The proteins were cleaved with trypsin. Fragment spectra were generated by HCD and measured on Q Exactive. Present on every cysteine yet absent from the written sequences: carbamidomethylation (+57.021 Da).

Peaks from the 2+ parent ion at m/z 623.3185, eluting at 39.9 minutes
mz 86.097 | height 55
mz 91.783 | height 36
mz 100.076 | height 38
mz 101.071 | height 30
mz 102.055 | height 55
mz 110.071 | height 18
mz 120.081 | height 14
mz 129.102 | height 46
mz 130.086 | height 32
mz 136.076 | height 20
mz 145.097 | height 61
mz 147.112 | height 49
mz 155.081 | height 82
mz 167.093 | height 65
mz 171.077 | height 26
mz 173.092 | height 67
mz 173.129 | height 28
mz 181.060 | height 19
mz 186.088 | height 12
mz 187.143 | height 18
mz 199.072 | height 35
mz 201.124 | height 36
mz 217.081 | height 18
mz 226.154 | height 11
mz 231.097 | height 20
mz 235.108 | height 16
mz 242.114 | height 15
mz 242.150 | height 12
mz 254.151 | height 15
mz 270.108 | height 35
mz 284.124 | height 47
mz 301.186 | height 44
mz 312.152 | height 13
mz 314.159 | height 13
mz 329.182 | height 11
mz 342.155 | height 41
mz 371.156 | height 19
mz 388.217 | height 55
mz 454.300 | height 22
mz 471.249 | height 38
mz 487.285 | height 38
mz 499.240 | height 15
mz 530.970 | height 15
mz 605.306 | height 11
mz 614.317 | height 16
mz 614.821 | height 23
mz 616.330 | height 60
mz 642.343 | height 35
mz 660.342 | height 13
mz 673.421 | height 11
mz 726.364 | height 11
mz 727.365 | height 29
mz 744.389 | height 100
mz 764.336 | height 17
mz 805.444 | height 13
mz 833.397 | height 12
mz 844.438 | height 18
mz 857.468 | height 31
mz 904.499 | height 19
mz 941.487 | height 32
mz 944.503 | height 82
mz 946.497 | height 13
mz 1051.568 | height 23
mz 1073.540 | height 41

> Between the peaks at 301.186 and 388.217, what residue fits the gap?
Spacing 87.031 -> serine (S), residue mass 87.032.

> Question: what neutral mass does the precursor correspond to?
Taking the proton mass 1.00728 off the m/z and then multiplying by 2 gives 1244.622 Da.

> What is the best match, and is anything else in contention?
1. ATESLQEVSGPK, very high, 99%

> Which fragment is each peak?
86.097,imm(L/I)
101.071,imm(Q)
102.055,imm(E)
129.102,y1-H2O
130.086,y1-NH3
145.097,a2
147.112,y1
155.081,b2-H2O
173.092,b2
173.129,int(SL-CO)
199.072,int(ES-H2O)
201.124,int(SL)
217.081,int(ES)
226.154,y2-H2O
231.097,int(TE)
242.114,int(SGP)
242.150,int(LQ)
284.124,b3-H2O
301.186,y3
329.182,int(SLQ)
371.156,b4-H2O
388.217,y4
487.285,y5
614.317,p-H2O^2+
614.821,p-H2O^2+ isotope
616.330,y6
727.365,y7-NH3
744.389,y7
857.468,y8
944.503,y9
1073.540,y10